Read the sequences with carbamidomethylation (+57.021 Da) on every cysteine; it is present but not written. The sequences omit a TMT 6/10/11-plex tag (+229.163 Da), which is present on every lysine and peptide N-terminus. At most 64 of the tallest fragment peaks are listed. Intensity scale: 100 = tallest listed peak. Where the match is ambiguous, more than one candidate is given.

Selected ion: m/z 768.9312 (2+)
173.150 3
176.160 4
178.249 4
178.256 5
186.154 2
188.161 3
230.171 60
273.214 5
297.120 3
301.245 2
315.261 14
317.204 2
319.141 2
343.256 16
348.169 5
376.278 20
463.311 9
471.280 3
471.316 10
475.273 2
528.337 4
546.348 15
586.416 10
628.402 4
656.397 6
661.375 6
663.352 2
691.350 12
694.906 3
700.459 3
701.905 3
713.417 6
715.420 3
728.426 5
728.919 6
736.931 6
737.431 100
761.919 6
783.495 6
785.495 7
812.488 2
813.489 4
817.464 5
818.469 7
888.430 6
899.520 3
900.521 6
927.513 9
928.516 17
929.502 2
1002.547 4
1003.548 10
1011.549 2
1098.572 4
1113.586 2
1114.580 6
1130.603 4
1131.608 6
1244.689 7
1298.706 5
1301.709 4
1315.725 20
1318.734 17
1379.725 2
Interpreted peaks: {"376.28": "y1 +K", "463.31": "y2 +S", "343.26": "b1 +I", "471.32": "b2 +Q", "528.34": "b3 +G", "656.40": "b4 +Q", "713.42": "b5 +G", "812.49": "b6 +V", "927.51": "b7 +D", "546.35": "y3-CH4SO", "661.38": "y4-CH4SO", "817.46": "y6-CH4SO", "1002.55": "y8-CH4SO", "1130.60": "y9-CH4SO", "315.26": "a1", "628.40": "a4", "899.52": "a7", "736.93": "precursor-CH4SO^2", "230.17": "intact tag"}
Likeliest peptide: IQGQGVDM(+15.99)SK (99%)
Modified residues: oxidation on M8
Precursor mass error: +6.2 ppm
Bond coverage: 9 of 9
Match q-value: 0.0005
Observed mass: 1535.848 Da

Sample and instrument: The sample analysed here came from Desulfitobacterium hafniense DCB-2. Recorded for this sample: strain: DCB-2; material: cells; extract: OFF-Gel peptide fraction; fraction: 06. The sample was digested using trypsin. The fragmentation method was HCD, and the measurements were made on Orbitrap Fusion Lumos.